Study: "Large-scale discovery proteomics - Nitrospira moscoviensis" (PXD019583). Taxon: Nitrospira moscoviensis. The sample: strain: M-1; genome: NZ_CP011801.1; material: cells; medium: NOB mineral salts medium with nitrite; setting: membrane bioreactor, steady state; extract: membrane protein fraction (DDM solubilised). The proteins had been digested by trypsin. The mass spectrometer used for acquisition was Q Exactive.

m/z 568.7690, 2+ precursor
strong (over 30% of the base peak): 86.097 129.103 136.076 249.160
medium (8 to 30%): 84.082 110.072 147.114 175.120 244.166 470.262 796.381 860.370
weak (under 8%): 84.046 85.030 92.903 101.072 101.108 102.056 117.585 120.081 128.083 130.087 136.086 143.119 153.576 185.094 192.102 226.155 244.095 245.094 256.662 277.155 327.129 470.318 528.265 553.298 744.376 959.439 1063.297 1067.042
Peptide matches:
* IYDQM[Oxidation]PEPK (prob. 98%)
Elemental formula: C50H77N11O17S | Monoisotopic mass: 1135.5220 Da | Error: +1.3 ppm | Backbone bonds with an ion: 4 of 8 | Organism: Nitrospira moscoviensis | Precursor neutral mass: 1135.523 Da
Matched peaks: 86.097 [L/I immonium]; 136.076 [Y immonium]; 249.160 [a(2)]; 129.103 [y(1)-H2O]; 244.166 [y(2)]; 84.082 [K-NH3 immonium]; 470.262 [y(4)]; 796.381 [y(7)-CH4SO]; 147.114 [y(1)]; 130.087 [y(1)-NH3]; 84.046 [E-H2O immonium]; 226.155 [y(2)-H2O]; 277.155 [b(2)]; 553.298 [y(5)-CH4SO]; 101.108 [K immonium]; 102.056 [E immonium]; 244.095 [int. DQ]; 101.072 [Q immonium]; 245.094 [int. M[Oxidation]P]